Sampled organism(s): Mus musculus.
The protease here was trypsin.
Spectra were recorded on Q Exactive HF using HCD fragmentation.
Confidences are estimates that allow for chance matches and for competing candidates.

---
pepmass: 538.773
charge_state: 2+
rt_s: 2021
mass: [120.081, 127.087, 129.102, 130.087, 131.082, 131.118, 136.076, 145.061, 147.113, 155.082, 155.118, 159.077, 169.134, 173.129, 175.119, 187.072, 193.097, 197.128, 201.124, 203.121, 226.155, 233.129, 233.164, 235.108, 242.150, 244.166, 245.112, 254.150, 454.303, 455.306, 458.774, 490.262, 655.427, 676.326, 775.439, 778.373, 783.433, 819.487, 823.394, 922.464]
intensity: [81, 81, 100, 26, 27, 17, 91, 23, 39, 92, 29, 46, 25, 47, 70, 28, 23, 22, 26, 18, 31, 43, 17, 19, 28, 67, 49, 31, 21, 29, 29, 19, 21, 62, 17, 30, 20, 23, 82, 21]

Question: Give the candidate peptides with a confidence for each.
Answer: GPVFGELSDR (0.99)

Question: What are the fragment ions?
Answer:
- y1, 175.119
- y4, 490.262
- y6, 676.326
- y7, 823.394
- y8, 922.464
- b2, 155.082
- b3, 254.150
- a2, 127.087
- a3, 226.155
- imm. F, 120.081